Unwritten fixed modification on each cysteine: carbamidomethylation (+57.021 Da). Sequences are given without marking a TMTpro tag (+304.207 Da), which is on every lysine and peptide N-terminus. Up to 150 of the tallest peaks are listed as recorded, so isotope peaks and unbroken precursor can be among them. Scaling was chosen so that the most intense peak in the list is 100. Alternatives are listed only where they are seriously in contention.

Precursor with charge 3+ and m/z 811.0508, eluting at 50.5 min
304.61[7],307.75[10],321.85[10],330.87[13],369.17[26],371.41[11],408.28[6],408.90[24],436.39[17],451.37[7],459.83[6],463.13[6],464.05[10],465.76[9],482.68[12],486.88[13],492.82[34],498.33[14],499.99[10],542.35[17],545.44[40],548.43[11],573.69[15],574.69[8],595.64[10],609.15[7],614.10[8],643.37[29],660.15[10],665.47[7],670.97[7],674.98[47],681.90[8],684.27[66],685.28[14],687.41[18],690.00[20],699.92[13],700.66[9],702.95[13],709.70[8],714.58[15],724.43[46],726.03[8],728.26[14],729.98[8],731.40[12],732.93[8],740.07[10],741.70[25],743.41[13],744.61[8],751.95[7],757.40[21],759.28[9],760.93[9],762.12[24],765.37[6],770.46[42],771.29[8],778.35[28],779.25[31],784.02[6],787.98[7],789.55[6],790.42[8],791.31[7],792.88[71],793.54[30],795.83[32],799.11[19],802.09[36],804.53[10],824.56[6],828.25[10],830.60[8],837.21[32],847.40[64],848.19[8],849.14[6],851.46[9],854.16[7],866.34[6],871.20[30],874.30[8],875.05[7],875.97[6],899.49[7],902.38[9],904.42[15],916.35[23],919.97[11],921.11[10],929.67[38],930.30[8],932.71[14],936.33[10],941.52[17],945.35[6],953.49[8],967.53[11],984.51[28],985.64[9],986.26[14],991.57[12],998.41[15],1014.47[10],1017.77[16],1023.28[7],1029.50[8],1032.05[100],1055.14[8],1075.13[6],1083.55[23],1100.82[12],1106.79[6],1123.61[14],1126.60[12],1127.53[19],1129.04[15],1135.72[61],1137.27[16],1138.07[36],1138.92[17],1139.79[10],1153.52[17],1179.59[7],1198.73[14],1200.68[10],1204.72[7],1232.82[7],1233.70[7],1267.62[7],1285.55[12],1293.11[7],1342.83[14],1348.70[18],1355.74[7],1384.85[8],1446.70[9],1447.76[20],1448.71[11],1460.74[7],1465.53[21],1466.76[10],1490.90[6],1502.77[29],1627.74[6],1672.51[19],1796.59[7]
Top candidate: MHSVGICGSDVHYWEHGR
Conf.: 0.99
Elemental formula: C99[13C]7H156N30[15N]2O30S2
Bonds covered: 16 of 17
Organism: Mus musculus
Residues the ladder does not order: C7-G8
Ion assignments: 330.87: b(3) 2+ | 369.17: y(3) | 408.28: a(1) | 408.90: b(5) 2+ | 436.39: b(1) | 492.82: y(7) 2+ | 498.33: y(4) | 542.35: y(8) 2+ | 545.44: a(2) or b(7) 2+ | 643.37: y(10) 2+ | 674.98: b(10) 2+ | 684.27: y(5) | 685.28: y(5) 13C | 724.43: b(11) 2+ | 751.95: y(12) 2+ | 759.28: b(4) | 784.02: b(12)-H2O 2+ | 792.88: b(12) 2+ | 837.21: y(14) 2+ | 847.40: y(6) | 929.67: b(6) | 930.30: y(16) 2+ | 967.53: b(14) 2+ or y(7)-NH3 | 984.51: y(7) | 985.64: y(7) 13C | 998.41: y(17) 2+ | 1032.05: b(15) 2+ | 1083.55: y(8) | 1100.82: b(16) 2+ | 1129.04: b(17) 2+ | 1198.73: y(9) | 1267.62: y(10)-H2O | 1285.55: y(10) | 1348.70: b(10) | 1447.76: b(11) | 1448.71: b(11) 13C | 1502.77: y(12)

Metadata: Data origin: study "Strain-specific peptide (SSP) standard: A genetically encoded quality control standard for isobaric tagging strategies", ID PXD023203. The material is from Mus musculus. Recorded for this sample: material: liver; mixed channels: liver from 8 mouse strains (129S1/SvImJ, A/J, C57BL/6J, CAST/EiJ, NOD/ShiLtJ, NZO/HlLtJ, PWK/PhJ, WSB/EiJ). Proteins were subjected to digestion with trypsin. Precursors were fragmented using CID; instrument: Orbitrap Eclipse. Fragment m/z values are accurate only to about 0.5.